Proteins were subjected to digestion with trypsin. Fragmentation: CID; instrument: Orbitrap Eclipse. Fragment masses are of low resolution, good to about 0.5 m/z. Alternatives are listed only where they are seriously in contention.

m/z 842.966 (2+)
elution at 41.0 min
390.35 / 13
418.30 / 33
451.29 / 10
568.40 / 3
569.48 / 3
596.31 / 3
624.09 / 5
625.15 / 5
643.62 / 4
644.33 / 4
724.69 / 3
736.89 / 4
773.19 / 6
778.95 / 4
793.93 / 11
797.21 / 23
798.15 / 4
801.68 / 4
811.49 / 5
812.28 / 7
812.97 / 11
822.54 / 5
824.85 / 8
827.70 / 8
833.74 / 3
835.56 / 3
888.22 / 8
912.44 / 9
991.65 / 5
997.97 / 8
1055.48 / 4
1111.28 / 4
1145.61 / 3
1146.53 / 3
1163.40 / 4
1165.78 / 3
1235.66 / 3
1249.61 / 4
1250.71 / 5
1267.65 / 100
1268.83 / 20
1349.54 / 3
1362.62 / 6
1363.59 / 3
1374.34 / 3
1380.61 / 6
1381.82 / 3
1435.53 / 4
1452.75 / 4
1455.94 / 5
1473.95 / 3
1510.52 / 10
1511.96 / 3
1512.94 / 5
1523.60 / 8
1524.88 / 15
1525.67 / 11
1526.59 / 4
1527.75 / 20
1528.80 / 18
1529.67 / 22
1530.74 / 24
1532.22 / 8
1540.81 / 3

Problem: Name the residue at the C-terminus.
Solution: Lysine (K).

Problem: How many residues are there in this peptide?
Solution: Peptide length = 10 residues.

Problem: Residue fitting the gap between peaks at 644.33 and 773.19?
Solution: The gap comes to 128.86. The residue that fits is glutamate (E), residue mass 129.04.

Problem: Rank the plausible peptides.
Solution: {"[TMTpro]-LPEEDSSTAK[TMTpro]": 0.99}

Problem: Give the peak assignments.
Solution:
390.35: a1
418.30: b1
451.29: y1
644.33: b3
773.19: b4
797.21: y5
798.15: y5 isotope
888.22: b5
912.44: y6
1145.61: b8-H2O
1163.40: b8
1249.61: y9-H2O
1267.65: y9
1268.83: y9 isotope

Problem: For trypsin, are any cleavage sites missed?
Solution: No missed cleavages.